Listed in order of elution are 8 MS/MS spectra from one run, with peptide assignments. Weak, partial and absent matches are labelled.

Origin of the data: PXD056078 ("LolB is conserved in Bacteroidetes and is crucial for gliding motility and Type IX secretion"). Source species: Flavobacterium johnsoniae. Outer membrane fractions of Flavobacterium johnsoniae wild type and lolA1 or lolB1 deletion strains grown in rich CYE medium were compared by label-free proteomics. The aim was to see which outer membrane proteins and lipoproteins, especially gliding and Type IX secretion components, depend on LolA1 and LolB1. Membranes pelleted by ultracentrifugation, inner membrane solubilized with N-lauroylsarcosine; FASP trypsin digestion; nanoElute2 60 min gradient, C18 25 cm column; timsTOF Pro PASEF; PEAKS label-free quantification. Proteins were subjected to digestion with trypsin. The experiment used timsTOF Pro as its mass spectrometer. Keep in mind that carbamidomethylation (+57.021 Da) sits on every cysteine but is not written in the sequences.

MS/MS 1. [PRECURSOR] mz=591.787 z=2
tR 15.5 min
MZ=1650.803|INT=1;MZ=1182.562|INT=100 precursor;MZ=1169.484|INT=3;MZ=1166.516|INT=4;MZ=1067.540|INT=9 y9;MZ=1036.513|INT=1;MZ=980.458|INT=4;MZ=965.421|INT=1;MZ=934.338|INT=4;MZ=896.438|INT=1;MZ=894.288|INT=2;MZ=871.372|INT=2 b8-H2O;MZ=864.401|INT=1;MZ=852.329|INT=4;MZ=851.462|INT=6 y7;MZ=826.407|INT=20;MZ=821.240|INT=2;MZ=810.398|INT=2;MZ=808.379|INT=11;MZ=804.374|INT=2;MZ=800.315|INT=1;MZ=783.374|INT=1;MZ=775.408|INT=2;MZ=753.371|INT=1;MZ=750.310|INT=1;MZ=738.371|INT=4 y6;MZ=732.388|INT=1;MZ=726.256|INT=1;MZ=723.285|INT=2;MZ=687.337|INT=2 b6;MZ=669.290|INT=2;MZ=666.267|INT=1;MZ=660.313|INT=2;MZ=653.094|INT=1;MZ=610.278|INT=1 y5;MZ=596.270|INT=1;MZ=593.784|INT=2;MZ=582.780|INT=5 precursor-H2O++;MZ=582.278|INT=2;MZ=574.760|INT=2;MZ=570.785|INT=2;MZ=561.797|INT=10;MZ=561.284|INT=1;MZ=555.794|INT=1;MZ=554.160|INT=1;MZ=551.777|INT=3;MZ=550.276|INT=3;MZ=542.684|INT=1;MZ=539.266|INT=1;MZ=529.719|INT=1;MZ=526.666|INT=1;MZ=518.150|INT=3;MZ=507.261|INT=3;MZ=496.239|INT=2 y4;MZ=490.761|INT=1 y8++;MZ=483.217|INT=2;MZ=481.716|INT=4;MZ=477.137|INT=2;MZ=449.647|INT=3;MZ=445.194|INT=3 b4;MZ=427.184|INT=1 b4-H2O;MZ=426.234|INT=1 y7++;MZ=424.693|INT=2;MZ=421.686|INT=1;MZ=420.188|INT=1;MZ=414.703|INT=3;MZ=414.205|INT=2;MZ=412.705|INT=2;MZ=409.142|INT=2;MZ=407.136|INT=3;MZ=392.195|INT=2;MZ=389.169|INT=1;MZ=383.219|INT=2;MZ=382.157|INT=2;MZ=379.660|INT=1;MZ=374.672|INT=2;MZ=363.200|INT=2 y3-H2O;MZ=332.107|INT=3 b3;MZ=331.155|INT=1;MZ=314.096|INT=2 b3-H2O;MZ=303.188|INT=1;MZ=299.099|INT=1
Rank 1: DSELKNDSFK
Assignment confidence: 0.90
Runners-up: n/a

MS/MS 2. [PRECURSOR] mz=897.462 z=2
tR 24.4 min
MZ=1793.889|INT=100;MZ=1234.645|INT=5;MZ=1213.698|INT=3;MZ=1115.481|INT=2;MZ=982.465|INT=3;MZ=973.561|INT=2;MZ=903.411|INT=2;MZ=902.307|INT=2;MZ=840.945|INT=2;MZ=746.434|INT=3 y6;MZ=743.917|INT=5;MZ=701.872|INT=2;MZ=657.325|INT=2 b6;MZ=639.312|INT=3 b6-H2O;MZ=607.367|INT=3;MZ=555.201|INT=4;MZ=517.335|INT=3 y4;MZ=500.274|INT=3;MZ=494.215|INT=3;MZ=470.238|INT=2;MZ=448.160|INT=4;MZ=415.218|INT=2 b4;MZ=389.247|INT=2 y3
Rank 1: DSVINQNNYTQKLEK
Assignment confidence: 0.90
Runners-up: n/a

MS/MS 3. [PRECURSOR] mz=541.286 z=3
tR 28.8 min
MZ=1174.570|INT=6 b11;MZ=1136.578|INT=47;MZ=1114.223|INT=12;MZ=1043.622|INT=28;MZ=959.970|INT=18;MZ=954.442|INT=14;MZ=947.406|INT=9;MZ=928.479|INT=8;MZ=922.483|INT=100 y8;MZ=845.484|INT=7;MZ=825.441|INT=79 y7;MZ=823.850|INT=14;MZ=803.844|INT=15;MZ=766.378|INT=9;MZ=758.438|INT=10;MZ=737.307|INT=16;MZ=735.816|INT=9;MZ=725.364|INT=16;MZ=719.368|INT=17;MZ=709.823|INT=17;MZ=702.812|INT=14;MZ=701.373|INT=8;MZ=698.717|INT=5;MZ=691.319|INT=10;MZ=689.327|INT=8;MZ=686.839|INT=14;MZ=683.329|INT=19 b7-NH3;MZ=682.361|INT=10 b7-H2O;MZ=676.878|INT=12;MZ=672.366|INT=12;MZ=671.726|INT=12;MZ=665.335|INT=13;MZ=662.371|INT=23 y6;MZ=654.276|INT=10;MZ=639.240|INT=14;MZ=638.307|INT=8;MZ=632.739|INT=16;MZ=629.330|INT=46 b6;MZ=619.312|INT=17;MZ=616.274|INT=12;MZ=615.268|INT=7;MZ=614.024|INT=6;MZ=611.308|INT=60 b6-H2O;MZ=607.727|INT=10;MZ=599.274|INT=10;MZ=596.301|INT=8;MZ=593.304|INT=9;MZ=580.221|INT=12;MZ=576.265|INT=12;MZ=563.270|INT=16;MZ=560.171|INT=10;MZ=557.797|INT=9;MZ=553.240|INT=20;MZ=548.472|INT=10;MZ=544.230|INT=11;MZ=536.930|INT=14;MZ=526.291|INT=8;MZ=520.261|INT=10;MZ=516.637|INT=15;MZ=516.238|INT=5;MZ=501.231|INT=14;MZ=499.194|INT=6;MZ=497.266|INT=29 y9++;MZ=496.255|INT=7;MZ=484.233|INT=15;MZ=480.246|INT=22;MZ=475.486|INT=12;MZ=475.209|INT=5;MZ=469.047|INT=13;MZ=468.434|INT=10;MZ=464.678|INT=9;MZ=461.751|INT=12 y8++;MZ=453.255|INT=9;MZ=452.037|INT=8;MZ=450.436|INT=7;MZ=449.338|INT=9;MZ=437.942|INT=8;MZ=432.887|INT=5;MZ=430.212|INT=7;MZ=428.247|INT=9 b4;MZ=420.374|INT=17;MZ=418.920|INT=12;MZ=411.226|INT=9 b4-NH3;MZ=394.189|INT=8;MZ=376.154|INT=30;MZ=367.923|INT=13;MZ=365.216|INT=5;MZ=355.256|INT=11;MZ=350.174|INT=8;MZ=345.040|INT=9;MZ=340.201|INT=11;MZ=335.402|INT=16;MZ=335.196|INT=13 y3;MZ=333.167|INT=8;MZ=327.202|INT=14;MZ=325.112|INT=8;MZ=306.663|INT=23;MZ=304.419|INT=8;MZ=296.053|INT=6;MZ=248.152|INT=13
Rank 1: IKADNSAPYDVLTSK
Assignment confidence: 0.99
Runners-up: n/a

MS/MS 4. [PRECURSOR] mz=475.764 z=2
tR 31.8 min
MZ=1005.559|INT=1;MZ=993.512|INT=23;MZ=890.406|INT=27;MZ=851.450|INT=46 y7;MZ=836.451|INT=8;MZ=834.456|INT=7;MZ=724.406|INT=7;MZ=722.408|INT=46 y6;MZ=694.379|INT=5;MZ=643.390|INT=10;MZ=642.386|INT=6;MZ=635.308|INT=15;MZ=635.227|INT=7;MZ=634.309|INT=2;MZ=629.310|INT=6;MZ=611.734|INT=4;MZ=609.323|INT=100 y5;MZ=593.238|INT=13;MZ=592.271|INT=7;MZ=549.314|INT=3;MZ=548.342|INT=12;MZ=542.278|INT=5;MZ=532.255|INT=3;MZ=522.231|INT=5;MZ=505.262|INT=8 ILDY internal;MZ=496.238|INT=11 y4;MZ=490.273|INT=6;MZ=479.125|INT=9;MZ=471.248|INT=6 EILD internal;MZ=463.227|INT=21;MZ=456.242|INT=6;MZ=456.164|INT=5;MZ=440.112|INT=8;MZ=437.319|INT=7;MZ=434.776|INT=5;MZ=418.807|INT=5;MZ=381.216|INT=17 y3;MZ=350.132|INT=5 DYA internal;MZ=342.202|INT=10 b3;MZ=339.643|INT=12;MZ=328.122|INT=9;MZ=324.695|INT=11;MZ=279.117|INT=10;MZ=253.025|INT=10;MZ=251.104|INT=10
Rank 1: VEILDYAK
Assignment confidence: 0.99
Runners-up: n/a

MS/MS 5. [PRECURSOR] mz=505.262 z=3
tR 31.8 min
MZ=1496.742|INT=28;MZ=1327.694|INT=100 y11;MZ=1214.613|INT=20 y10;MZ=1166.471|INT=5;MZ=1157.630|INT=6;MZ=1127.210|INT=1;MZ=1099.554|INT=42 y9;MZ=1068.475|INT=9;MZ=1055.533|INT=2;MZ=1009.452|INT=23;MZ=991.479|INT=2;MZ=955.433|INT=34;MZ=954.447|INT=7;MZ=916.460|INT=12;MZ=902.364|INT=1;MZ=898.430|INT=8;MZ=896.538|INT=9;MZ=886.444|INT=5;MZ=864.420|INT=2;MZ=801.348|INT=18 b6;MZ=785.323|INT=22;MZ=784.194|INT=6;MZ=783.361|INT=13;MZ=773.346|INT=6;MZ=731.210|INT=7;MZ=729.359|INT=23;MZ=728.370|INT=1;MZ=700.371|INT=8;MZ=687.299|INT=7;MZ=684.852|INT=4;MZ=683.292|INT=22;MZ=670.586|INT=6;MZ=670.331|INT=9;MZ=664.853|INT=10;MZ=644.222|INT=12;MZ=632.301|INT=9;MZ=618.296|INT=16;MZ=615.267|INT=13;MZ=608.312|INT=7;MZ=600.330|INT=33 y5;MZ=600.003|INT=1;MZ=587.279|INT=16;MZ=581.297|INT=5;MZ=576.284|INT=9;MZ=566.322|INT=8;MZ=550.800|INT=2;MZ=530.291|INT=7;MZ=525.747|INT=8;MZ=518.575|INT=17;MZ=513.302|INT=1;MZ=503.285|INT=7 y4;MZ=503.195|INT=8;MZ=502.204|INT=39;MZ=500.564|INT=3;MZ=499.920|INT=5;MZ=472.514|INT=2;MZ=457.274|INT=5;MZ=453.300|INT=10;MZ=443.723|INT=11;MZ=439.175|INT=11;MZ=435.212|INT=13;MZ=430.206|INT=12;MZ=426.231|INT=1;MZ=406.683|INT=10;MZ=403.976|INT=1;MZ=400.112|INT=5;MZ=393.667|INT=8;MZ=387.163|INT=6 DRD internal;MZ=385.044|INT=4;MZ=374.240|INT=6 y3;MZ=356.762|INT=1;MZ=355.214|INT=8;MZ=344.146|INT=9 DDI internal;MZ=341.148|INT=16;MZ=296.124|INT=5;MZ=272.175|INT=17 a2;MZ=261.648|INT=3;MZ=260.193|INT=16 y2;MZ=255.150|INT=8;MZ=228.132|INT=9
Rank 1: WLDRDDIPENIK
Assignment confidence: 0.99
Runners-up: n/a

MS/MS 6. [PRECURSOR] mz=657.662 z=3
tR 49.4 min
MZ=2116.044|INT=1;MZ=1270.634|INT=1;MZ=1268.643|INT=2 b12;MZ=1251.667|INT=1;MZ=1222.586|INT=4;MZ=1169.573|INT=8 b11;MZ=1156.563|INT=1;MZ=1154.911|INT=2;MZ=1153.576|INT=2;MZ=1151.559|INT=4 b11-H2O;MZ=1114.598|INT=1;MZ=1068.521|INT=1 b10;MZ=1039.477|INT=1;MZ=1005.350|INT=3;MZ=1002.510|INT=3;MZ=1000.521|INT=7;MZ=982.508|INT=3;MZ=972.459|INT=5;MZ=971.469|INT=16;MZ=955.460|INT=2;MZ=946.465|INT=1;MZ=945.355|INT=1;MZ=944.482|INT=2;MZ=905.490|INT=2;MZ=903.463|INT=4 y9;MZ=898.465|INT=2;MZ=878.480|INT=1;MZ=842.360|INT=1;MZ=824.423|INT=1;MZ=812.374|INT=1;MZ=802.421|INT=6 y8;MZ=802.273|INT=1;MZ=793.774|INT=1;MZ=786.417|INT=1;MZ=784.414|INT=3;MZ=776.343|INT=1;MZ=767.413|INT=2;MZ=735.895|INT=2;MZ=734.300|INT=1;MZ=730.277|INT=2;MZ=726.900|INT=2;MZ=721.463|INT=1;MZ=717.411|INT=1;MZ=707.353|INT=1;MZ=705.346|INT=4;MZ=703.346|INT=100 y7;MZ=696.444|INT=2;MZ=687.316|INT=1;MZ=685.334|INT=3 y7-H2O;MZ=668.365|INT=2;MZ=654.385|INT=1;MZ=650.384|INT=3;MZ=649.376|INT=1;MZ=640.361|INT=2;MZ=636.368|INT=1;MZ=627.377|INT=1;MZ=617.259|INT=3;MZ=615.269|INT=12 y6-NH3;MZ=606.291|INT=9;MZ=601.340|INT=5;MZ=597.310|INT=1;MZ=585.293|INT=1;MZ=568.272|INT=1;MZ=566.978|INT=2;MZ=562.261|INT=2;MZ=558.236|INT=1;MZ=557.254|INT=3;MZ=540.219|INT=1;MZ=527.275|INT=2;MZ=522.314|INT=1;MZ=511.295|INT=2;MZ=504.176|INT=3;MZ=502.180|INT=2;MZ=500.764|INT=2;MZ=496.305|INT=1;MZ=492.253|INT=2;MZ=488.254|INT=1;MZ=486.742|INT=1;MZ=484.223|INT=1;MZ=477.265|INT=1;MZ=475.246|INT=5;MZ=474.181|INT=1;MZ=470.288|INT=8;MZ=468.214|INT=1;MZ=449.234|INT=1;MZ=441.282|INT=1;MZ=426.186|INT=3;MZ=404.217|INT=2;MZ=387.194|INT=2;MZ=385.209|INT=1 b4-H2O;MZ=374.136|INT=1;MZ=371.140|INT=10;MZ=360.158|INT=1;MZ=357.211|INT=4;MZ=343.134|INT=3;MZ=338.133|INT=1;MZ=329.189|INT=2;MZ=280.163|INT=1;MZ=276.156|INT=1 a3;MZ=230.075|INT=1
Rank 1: TTTVAGIYNFTVAGDDGIR
Assignment confidence: 0.60
Runners-up: n/a

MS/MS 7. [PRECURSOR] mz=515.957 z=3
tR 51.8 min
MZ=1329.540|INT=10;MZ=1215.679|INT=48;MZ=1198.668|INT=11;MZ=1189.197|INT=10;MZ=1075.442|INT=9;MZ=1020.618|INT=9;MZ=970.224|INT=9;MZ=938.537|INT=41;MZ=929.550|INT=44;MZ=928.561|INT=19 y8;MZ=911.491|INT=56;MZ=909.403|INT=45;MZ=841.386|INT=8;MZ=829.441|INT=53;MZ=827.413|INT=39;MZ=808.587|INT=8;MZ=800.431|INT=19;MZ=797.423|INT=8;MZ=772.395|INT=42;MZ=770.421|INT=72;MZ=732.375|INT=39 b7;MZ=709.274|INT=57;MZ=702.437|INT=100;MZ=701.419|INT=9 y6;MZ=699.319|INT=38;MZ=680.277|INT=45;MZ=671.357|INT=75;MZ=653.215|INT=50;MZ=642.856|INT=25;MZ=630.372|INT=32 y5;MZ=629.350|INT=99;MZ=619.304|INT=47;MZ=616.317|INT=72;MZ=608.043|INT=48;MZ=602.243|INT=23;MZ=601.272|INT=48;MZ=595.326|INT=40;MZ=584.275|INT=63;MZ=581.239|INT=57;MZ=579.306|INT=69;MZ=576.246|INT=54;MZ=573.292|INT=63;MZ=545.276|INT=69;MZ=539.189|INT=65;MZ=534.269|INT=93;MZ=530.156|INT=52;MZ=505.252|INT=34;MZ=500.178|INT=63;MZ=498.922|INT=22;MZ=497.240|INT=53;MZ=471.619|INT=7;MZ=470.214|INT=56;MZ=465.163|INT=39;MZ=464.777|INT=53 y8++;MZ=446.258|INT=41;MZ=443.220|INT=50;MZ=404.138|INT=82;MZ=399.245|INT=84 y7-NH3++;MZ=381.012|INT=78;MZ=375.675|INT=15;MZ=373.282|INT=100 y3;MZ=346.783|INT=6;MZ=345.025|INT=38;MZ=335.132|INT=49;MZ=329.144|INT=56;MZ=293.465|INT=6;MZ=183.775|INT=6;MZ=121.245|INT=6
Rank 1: GAVNYINLAQEIIK
Assignment confidence: 0.90
Runners-up: n/a

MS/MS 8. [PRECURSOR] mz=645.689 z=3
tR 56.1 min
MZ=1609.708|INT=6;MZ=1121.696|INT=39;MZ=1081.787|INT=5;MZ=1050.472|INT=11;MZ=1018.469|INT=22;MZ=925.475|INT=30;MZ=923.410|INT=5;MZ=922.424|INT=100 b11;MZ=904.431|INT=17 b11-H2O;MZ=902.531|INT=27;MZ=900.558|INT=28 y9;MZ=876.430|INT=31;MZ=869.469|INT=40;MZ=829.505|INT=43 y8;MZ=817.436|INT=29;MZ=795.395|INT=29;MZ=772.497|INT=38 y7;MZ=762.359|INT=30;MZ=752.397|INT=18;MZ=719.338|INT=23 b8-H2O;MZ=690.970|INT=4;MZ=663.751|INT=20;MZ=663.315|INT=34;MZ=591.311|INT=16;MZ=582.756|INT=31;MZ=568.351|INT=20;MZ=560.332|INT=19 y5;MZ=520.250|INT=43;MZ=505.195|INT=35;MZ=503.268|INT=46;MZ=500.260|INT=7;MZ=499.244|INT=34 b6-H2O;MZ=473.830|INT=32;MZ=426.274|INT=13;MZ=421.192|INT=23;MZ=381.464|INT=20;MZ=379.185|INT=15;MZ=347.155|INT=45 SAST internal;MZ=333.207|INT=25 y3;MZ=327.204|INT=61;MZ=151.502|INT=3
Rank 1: GSASTLYGGGAIAGLVNLVSK
Assignment confidence: 0.90
Runners-up: n/a